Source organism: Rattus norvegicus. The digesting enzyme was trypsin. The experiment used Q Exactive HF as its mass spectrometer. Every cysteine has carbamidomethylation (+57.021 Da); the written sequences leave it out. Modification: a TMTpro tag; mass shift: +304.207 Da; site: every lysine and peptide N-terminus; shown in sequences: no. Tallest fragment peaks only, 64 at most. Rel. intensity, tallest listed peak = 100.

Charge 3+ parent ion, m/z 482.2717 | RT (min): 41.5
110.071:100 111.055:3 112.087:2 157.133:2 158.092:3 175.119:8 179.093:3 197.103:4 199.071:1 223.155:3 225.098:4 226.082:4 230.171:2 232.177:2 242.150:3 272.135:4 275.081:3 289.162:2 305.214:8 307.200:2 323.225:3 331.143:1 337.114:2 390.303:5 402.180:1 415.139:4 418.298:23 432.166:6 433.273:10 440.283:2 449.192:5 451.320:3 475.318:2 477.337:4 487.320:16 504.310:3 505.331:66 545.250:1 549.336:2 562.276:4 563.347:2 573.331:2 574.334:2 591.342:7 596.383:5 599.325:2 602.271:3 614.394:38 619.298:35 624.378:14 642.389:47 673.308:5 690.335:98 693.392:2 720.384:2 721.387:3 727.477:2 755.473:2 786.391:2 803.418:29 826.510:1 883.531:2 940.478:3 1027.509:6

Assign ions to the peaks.
Imm-H	110.071
y6	690.335
b2	505.331
b3	642.389
a3	614.394
y5	619.298
y7	803.418
b1	418.298
b2-H2O	487.320
b3-H2O	624.378
y1	175.119
intact tag	305.214
y3-NH3	432.166
y9	1027.509
y6-NH3	673.308
a1	390.303
y3	449.192
y2-NH3	272.135
y4	562.276
y3(2+)	225.098
a2	477.337
y8	940.478
y5-NH3	602.271
y1-NH3	158.092
int(IAG)	242.150
int(CN)	275.081
b6	883.531
y2	289.162
Imm-R-NH3	112.087
b4	755.473
a4	727.477
y7-NH3	786.391
int(AGLC)	402.180
int(GLC)	331.143
b5	826.510
y4-NH3	545.250

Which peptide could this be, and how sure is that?
LSHIAGLCNR (firm)

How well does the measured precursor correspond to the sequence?
The m/z should be 482.2720 in theory, so the error is -0.6 ppm.

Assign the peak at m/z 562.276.
At m/z 562.276: y4, corresponding to the last 4 residues (LCNR), charge 1+.

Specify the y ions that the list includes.
y1, y2, y3, y4, y5, y6, y7, y8 and y9.